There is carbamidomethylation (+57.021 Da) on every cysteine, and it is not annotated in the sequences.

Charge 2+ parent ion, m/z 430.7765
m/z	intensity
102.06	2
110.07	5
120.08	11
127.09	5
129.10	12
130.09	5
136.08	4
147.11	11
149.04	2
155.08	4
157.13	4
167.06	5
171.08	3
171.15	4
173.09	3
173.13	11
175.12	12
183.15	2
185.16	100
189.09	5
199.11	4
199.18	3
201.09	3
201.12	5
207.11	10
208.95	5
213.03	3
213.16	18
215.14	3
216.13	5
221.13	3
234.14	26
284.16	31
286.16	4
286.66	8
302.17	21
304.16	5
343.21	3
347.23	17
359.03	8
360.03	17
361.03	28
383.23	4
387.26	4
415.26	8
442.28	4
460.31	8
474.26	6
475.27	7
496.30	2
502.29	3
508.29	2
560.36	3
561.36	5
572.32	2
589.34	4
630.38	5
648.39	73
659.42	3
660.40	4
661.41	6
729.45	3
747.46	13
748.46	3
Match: LVSTLISK, probability 0.99
Calculated monoisotopic mass: 859.5379 Da; Mass error: +0.7 ppm; Bonds covered: 7 of 7; Organism: Homo sapiens; Precursor neutral mass: 859.538 Da; Residues whose order the peaks leave open: none
Peak assignments: y1+ 147.11, y2+ 234.14, y3+ 347.23, y4+ 460.31, y5+ 561.36, y6+ 648.39, y7+ 747.46, b2+ 213.16, y1-H2O+ 129.10, y1-NH3+ 130.09, y2-H2O+ 216.13, y6-H2O+ 630.38, y7-H2O+ 729.45, b4-H2O+ 383.23, a2+ 185.16, ST-H2O internal 171.08, IS-CO internal 173.13, ST internal 189.09, IS internal 201.12, TL internal 215.14, STL-H2O internal 284.16, STL internal 302.17, STLI internal 415.26

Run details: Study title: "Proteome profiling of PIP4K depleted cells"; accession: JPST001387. Organism(s): Homo sapiens. Sample conditions: strain: U2OS; material: cells. Digestion of the proteins employed trypsin. Instrument = Q Exactive.